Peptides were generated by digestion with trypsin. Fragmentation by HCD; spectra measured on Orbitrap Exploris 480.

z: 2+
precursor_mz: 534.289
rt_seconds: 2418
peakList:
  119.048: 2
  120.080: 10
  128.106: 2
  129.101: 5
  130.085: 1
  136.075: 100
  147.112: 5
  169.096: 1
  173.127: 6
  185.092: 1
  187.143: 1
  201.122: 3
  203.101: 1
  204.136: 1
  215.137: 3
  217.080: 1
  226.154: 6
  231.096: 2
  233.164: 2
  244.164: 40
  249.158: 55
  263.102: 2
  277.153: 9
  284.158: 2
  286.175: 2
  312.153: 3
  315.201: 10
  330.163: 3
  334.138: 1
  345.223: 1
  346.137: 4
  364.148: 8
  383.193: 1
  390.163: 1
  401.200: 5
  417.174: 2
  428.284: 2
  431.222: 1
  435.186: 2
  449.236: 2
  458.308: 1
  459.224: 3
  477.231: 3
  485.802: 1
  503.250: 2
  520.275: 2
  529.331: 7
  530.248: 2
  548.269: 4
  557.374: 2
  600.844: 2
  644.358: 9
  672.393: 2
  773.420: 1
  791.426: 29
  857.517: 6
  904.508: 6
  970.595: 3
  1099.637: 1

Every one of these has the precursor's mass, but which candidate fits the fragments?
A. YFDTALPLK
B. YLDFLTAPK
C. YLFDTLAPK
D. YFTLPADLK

C
Count of matched b and y ions: 2 for A, 7 for B, 9 for C and 2 for D.

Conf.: 99%
What each peak is: 136.075 -> immonium Y, 249.158 -> a2, 244.164 -> y2, 791.426 -> y7, 315.201 -> y3, 120.080 -> immonium F, 644.358 -> y6, 277.153 -> b2, 364.148 -> int FDT, 529.331 -> y5, 904.508 -> y8, 226.154 -> y2-H2O, 147.112 -> y1, 129.101 -> y1-H2O, 401.200 -> int DTLA, 346.137 -> int FDT-H2O, 312.153 -> int DTL-H2O, 477.231 -> int LFDT, 330.163 -> int DTL, 215.137 -> int TL, 263.102 -> int FD, 286.175 -> int TLA, 428.284 -> y4, 187.143 -> int TL-CO, 130.085 -> y1-NH3, 773.420 -> y7-H2O, 217.080 -> int DT, 169.096 -> int AP
Probably co-isolated: VTTVTEIGKDVIGLR, 3+, precursor 534.31. Ions: 201.122 -> b2, 345.223 -> y3, 458.308 -> y4, 557.374 -> y5, 857.517 -> y8, 970.595 -> y9, 1099.637 -> y10